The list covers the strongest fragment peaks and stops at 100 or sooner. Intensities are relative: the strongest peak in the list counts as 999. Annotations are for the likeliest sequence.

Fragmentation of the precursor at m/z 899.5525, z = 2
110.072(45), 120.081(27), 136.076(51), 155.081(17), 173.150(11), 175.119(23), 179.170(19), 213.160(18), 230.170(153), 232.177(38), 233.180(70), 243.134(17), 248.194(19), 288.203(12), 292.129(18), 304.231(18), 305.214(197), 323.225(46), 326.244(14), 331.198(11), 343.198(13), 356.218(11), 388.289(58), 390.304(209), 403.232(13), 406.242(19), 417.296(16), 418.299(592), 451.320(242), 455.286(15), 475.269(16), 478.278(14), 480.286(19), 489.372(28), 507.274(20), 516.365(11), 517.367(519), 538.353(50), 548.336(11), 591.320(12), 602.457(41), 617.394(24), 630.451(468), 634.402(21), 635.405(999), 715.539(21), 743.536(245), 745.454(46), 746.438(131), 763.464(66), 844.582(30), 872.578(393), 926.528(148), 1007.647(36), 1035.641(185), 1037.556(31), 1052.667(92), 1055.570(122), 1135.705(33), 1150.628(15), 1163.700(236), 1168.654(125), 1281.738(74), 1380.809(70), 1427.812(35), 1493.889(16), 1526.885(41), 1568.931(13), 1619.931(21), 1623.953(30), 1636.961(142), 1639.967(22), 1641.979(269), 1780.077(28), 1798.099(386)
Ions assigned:
451.320 → y1
538.353 → y2
635.405 → y3
763.464 → y4
926.528 → y5
1055.570 → y6
1168.654 → y7
1281.738 → y8
1380.809 → y9
418.299 → b1
517.367 → b2
630.451 → b3
743.536 → b4
872.578 → b5
1035.641 → b6
1163.700 → b7
617.394 → y3-H2O
745.454 → y4-H2O
746.438 → y4-NH3
1037.556 → y6-H2O
390.304 → a1
489.372 → a2
602.457 → a3
715.539 → a4
844.582 → a5
1007.647 → a6
1135.705 → a7
1798.099 → precursor
213.160 → internal VI
243.134 → internal LE
292.129 → internal YQ
326.244 → internal VIL
356.218 → internal ILE
455.286 → internal VILE
136.076 → Y immonium
305.214 → intact tag
Candidate: [TMTpro]-IVILEYQPSK[TMTpro]
Estimated probability: 0.99
Also possible: none close
Modified residues: a TMTpro tag on the N-terminus and a TMTpro tag on K10
Precursor mass error: +0.4 ppm
Share of listed intensity explained: 80%
Neutral mass: 1797.090 Da
Order taken from the database: none

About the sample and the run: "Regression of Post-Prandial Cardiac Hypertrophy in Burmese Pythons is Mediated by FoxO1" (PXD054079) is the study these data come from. Sample species: Python bivittatus. Sample details: material: heart ventricle tissue; mixed: pooled feeding timepoints (TMT multiplex). Digested with trypsin. MS/MS acquired on Q Exactive HF-X. Fragment peaks have been charge-reduced to 1+ wherever their charge could be determined.